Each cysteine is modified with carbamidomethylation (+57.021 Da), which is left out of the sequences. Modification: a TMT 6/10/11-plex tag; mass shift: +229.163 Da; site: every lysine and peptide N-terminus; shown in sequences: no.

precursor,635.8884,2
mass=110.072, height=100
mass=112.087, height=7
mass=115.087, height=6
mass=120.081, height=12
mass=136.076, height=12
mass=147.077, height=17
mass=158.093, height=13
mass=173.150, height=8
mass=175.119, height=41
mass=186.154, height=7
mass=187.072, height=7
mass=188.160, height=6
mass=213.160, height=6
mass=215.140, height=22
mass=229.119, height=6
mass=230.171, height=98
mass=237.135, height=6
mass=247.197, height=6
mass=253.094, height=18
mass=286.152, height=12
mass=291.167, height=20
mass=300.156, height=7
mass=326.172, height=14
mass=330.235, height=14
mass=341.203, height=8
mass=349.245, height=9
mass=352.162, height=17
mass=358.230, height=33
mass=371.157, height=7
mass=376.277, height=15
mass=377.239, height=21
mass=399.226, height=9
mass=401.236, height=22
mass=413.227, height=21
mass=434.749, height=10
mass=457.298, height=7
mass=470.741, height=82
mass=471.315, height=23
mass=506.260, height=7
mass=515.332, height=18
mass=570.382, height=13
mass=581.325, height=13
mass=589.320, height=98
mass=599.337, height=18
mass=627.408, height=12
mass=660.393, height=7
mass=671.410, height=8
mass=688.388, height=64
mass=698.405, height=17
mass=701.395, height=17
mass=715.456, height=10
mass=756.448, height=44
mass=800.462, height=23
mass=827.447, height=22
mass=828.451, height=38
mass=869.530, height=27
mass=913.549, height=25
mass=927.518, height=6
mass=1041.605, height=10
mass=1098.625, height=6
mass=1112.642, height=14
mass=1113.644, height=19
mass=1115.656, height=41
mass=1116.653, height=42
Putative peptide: QLVGELVGAR
Match probability: 0.99
Also possible: -
Theoretical neutral mass: 1269.7608 Da
Cleavages seen: 7 of 9
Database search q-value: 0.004
Taxon: Saccharomyces cerevisiae
Neutral mass: 1269.762 Da
Termini: one end was not made by the enzyme
Peak annotations:
mass=110.072, height=100 ?
mass=112.087, height=7 Imm-R-NH3
mass=115.087, height=6 ?
mass=120.081, height=12 ?
mass=136.076, height=12 ?
mass=147.077, height=17 ?
mass=158.093, height=13 y1-NH3
mass=173.150, height=8 ?
mass=175.119, height=41 y1
mass=186.154, height=7 ?
mass=187.072, height=7 ?
mass=188.160, height=6 ?
mass=213.160, height=6 ?
mass=215.140, height=22 ?
mass=229.119, height=6 ?
mass=230.171, height=98 cleaved tag
mass=237.135, height=6 ?
mass=247.197, height=6 ?
mass=253.094, height=18 ?
mass=286.152, height=12 y3-NH3
mass=291.167, height=20 ?
mass=300.156, height=7 int. GEL
mass=326.172, height=14 ?
mass=330.235, height=14 a1
mass=341.203, height=8 ?
mass=349.245, height=9 ?
mass=352.162, height=17 ?
mass=358.230, height=33 b1
mass=371.157, height=7 ?
mass=376.277, height=15 ?
mass=377.239, height=21 ?
mass=399.226, height=9 int. LVGE
mass=401.236, height=22 ?
mass=413.227, height=21 ?
mass=434.749, height=10 ?
mass=457.298, height=7 ?
mass=470.741, height=82 ?
mass=471.315, height=23 b2
mass=506.260, height=7 ?
mass=515.332, height=18 y5
mass=570.382, height=13 b3
mass=581.325, height=13 ?
mass=589.320, height=98 ?
mass=599.337, height=18 ?
mass=627.408, height=12 b4
mass=660.393, height=7 ?
mass=671.410, height=8 ?
mass=688.388, height=64 ?
mass=698.405, height=17 ?
mass=701.395, height=17 y7
mass=715.456, height=10 ?
mass=756.448, height=44 b5
mass=800.462, height=23 y8
mass=827.447, height=22 ?
mass=828.451, height=38 ?
mass=869.530, height=27 b6
mass=913.549, height=25 y9
mass=927.518, height=6 ?
mass=1041.605, height=10 ?
mass=1098.625, height=6 ?
mass=1112.642, height=14 ?
mass=1113.644, height=19 ?
mass=1115.656, height=41 ?
mass=1116.653, height=42 ?

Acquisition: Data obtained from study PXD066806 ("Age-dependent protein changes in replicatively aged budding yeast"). Sample from Saccharomyces cerevisiae. Experimental condition: strain: BY4743 (diploid); material: isolated nuclei. Proteolysis was carried out with trypsin. Which instrument? Q Exactive.